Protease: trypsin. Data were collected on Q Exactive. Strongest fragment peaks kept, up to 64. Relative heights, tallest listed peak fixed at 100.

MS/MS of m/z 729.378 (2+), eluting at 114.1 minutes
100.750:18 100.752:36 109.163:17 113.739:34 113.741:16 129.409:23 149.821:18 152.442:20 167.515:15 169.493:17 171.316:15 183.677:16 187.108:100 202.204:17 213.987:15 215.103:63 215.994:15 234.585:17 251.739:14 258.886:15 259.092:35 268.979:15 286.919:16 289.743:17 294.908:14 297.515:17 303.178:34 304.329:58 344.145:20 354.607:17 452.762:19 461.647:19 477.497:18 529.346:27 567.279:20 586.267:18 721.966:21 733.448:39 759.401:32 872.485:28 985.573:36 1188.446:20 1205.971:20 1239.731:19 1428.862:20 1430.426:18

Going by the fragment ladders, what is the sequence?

The precursor ion at m/z 729.378 carries charge 2+, so its neutral mass is 1456.741 Da.

The y-ion series, read from the C-terminus, with a start of 19.018 (water plus a proton):
y(n) 303.178: +284.160 = possibly Q + R
y(n) 529.346: +226.168 = tentatively L/I + L/I
y(n) 759.401: +230.055 = tentatively D + D
y(n) 872.485: +113.084 = L/I
y(n) 985.573: +113.088 = L/I
Spacing between the final y ion and MH+: 472.18 = residues not identified by this step

b ions, from the N-terminus, starting at a proton (1.007):
b2 215.103: +214.096 = possibly D + V
b3 344.145: +129.042 = E
b5 586.267: +242.122 = possibly E + L/I, or K + N

b 344.145 plus y 985.573 differs from the neutral mass plus two protons by 129.04 = E

Result: (214.096 Da)EELL(230.055 Da)(226.168 Da)(284.160 Da), incomplete where a mass is shown. Read L as L or I.

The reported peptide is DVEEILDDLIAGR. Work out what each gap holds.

Gap 214.096 -> DV (214.095)
Gap 230.055 -> DD (230.054)
Gap 226.168 -> LI (226.168)
Gap 284.160 -> AGR (284.160)
Its calculated mass is 1456.741 Da, and the precursor gives 1456.741.

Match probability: 99%
What each peak is:
187.108 → a2
215.103 → b2
985.573 → y9
303.178 → y3
759.401 → y7
872.485 → y8
529.346 → y5
344.145 → b3
586.267 → b5